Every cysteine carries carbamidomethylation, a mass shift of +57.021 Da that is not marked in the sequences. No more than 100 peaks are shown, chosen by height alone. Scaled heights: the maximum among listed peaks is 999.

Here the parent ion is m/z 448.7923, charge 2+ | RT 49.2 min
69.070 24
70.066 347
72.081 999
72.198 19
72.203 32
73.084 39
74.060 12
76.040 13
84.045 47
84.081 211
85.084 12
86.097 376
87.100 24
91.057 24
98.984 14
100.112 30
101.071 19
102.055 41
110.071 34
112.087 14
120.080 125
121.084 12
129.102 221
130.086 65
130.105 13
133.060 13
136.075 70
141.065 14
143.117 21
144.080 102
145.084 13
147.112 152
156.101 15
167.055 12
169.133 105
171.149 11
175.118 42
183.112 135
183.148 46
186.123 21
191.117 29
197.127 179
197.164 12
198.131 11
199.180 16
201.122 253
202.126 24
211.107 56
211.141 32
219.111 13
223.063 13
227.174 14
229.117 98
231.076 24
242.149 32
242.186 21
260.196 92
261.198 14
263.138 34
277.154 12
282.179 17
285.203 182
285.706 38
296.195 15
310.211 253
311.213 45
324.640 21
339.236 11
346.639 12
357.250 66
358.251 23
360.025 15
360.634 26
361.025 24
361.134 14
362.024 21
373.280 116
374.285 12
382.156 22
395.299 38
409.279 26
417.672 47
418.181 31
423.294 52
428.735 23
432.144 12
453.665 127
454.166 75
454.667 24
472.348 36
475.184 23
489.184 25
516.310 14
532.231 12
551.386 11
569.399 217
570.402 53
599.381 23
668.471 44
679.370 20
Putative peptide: EVVPVLLK (prob. 99%)
Modifications: none
Theoretical neutral mass: 895.5743 Da
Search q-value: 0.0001
Organism: Nitrospira moscoviensis
Peak assignments:
72.081 imm. V
86.097 imm. L/I
70.066 imm. P
310.211 int. PVL
201.122 a2
129.102 y1-H2O
569.399 y5
84.081 imm. K-NH3
285.203 y5^2
197.127 int. VP
147.112 y1
373.280 y3
169.133 int. VP-CO
229.117 b2
260.196 y2
130.086 y1-NH3
211.107 b2-H2O
570.402 y5 iso1
423.294 int. PVLL
84.045 imm. E-H2O
311.213 int. PVL iso1
668.471 y6
102.055 a1
73.084 imm. V iso1
285.706 y5^2 iso1
472.348 y4
409.279 int. VPVL
202.126 a2 iso1
87.100 imm. L/I iso1
242.186 y2-H2O
199.180 int. LL-CO
296.195 int. VVP
261.198 y2 iso1
227.174 int. LL
130.105 y1-H2O iso1
374.285 y3 iso1
85.084 imm. K-NH3 iso1
198.131 int. VP iso1

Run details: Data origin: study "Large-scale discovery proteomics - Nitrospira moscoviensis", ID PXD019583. The sample analysed here came from Nitrospira moscoviensis. Conditions of this sample: run type: fraction series; strain: M-1; genome: NZ_CP011801.1; material: cells; medium: NOB mineral salts medium with nitrite; setting: membrane bioreactor, steady state; extract: soluble protein fraction, high pH reversed-phase fractionated; fraction: high pH fraction 4. The peptides result from digestion with trypsin. Instrument used: Q Exactive.